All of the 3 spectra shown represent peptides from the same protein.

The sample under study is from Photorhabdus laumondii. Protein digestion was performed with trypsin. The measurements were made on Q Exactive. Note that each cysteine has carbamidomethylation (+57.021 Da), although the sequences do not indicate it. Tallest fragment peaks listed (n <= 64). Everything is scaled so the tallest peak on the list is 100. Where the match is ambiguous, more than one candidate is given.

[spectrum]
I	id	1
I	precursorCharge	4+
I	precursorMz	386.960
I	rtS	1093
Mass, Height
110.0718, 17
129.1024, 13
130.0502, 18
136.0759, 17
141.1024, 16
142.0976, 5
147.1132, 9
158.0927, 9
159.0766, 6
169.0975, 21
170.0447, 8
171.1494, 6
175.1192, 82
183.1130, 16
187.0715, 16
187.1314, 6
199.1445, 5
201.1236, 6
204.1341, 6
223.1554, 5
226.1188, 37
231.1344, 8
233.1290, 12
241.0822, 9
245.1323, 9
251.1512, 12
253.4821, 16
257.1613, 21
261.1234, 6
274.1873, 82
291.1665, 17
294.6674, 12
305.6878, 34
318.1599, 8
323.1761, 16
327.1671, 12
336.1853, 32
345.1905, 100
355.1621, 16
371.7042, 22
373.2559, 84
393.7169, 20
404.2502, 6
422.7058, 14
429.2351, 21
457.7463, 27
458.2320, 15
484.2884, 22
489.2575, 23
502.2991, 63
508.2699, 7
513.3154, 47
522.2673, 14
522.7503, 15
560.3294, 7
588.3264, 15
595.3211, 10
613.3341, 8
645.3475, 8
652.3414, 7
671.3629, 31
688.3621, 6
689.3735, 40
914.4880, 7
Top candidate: HLTHVTPAGEEVVR
Estimated probability: 99%
Fragment assignments: y_1 175.1192, y_2 274.1873, y_3 373.2559, y_3^2 187.1314, y_4 502.2991, y_6 688.3621, b_2 251.1512, b_4 489.2575, b_4^2 245.1323, b_5 588.3264, b_5^2 294.6674, b_6 689.3735, b_6^2 345.1905, b_7^2 393.7169, b_8^2 429.2351, b_9 914.4880, b_9^2 457.7463, b_10^2 522.2673, y_1-NH3 158.0927, y_2-NH3 257.1613, y_4-H2O 484.2884, y_5-H2O 613.3341, b_6-H2O 671.3629, b_6-H2O^2 336.1853, a_2 223.1554, a_5 560.3294, PA-CO internal 141.1024, GE-CO internal 159.0766, PA internal 169.0975, VV-CO internal 171.1494, VT-H2O internal 183.1130, GE internal 187.0715, VV internal 199.1445, VT internal 201.1236, PAG internal 226.1188, TPAG internal 327.1671, PAGE internal 355.1621, imm H 110.0718

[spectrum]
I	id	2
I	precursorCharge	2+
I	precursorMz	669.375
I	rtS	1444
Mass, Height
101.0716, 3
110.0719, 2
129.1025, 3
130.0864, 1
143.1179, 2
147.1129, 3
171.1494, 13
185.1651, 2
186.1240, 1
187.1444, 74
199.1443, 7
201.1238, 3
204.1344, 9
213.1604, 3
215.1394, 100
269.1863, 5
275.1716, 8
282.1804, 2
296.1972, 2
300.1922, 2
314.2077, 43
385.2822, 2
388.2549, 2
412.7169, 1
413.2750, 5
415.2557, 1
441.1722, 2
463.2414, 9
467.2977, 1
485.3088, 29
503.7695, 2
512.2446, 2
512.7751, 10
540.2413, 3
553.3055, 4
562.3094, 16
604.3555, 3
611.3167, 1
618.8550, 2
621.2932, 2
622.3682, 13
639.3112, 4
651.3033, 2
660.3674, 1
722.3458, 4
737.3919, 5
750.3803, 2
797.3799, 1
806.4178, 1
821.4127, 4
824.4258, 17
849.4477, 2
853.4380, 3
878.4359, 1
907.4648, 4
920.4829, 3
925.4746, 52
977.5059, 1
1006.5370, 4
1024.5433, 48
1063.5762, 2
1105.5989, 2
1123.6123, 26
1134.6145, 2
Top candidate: TLVVTSDHPLAGK
Estimated probability: 99%
Fragment assignments: y_1 147.1129, y_2 204.1344, y_3 275.1716, y_4 388.2549, y_5 485.3088, y_6 622.3682, y_7 737.3919, y_8 824.4258, y_8^2 412.7169, y_9 925.4746, y_9^2 463.2414, y_10 1024.5433, y_10^2 512.7751, y_11 1123.6123, y_11^2 562.3094, y_12^2 618.8550, b_2 215.1394, b_3 314.2077, b_4 413.2750, b_8 853.4380, b_10 1063.5762, b_11 1134.6145, y_1-H2O 129.1025, y_1-NH3 130.0864, y_2-H2O 186.1240, y_8-H2O 806.4178, y_9-H2O 907.4648, y_10-H2O 1006.5370, y_10-H2O^2 503.7695, y_11-H2O 1105.5989, y_11-H2O^2 553.3055, b_3-H2O 296.1972, a_2 187.1444, a_4 385.2822, precursor-H2O^2 660.3674, VV-CO internal 171.1494, LV-CO internal 185.1651, VV internal 199.1443, VT internal 201.1238, LV internal 213.1604, PLA internal 282.1804, VVT internal 300.1922, TSDH internal 441.1722, imm H 110.0719

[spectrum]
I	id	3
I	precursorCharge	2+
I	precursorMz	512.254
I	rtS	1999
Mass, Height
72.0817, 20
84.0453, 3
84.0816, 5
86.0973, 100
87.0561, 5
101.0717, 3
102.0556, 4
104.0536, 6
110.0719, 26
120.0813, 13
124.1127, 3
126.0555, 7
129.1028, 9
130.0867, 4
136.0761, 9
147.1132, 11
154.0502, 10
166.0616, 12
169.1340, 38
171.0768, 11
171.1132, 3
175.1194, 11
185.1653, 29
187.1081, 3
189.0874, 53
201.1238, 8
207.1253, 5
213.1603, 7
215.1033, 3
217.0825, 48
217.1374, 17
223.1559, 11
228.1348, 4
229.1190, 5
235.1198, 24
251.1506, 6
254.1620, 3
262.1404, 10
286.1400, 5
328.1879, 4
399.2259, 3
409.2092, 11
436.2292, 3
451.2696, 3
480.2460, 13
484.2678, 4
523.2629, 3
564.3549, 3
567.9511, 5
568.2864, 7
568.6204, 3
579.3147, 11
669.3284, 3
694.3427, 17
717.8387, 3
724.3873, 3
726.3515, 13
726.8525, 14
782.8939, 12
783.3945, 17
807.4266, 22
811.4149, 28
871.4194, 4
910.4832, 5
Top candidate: SELDVAFDK
Estimated probability: 99%
Fragment assignments: y_1 147.1132, y_2 262.1404, y_3 409.2092, y_4 480.2460, y_5 579.3147, y_6 694.3427, y_7 807.4266, b_2 217.0825, y_1-H2O 129.1028, y_1-NH3 130.0867, a_2 189.0874, VA internal 171.1132, DV-CO internal 187.1081, LD-CO internal 201.1238, DV internal 215.1033, LD internal 229.1190, DVA internal 286.1400, LDV internal 328.1879, LDVA internal 399.2259, imm V 72.0817, imm E-H2O 84.0453, imm K-NH3 84.0816, imm L/I 86.0973, imm E 102.0556, imm F 120.0813

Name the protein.
HTH-type transcriptional regulator CysB (cysB, A0A6L9JN66).

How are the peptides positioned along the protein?
HLTHVTPAGEEVVR (55-68), TLVVTSDHPLAGK (169-181), SELDVAFDK (205-213).

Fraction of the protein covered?
Of the 324 residues in the protein, the peptides cover 36, or 11%.